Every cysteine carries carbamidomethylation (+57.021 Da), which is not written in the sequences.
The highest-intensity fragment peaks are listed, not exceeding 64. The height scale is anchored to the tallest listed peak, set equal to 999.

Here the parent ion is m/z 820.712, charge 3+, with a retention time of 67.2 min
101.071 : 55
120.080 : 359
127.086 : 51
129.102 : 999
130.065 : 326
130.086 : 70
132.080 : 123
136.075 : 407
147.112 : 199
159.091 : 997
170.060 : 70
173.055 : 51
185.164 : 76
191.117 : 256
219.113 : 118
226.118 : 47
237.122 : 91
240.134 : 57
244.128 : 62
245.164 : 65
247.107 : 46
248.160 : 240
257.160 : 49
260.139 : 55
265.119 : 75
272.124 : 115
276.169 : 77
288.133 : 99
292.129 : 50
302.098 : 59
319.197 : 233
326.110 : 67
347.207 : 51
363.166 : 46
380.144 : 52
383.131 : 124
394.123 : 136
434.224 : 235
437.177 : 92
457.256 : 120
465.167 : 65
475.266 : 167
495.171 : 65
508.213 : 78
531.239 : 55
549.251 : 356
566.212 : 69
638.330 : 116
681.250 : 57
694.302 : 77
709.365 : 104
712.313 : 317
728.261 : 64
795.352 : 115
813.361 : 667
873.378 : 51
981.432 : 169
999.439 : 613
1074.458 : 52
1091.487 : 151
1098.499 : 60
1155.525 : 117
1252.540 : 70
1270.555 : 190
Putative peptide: AFKQYAND[-18.0106]NGVDGVWTYDDATK - probable
PTMs: dehydration on D8
Calculated mass: 2459.1030 Da
Matched intensity: 87%
Cleavages seen: 17 of 21
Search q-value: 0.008
Organism: Streptococcus sp.
Observed mass: 2459.114 Da
Order taken from the database: A1-F2, N7-G10
Interpreted peaks: 101.071 -> imm(Q), 120.080 -> imm(F), 129.102 -> y1-H2O+, 130.086 -> y1-NH3+, 136.075 -> imm(Y), 147.112 -> y1+, 159.091 -> imm(W), 173.055 -> int. DG, 191.117 -> a2+, 219.113 -> b2+, 237.122 -> int. TY-CO, 247.107 -> int. TY-H2O, 248.160 -> y2+, 257.160 -> int. KQ, 260.139 -> int. WT-CO, 265.119 -> int. TY, 272.124 -> int. GVD, 276.169 -> int. FK, 288.133 -> int. WT, 292.129 -> int. QY, 302.098 -> int. DDA, 319.197 -> y3+, 326.110 -> int. ND[-18.0106]N, 347.207 -> b3+, 363.166 -> int. QYA, 380.144 -> int. TYD, 383.131 -> int. ND[-18.0106]NG, 394.123 -> int. YDD, 434.224 -> y4+, 457.256 -> b4-H2O+, 475.266 -> b4+, 495.171 -> int. TYDD, 531.239 -> y5-H2O+, 549.251 -> y5+, 638.330 -> b5+, 694.302 -> y6-H2O+, 709.365 -> b6+, 712.313 -> y6+, 795.352 -> y7-H2O+, 813.361 -> y7+, 981.432 -> y8-H2O+, 999.439 -> y8+, 1074.458 -> b10-NH3+, 1091.487 -> b10+, 1098.499 -> y9+, 1155.525 -> y10+, 1252.540 -> y11-H2O+, 1270.555 -> y11+

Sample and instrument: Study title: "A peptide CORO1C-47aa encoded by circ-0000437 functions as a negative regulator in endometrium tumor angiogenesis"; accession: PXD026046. Sampled organism(s): Homo sapiens. Recorded for this sample: strain: HEC-1-B; material: cells; treatment: IgG control immunoprecipitation. The enzyme used for digestion was trypsin. MS2 spectra: HCD, acquired on LTQ Orbitrap Elite.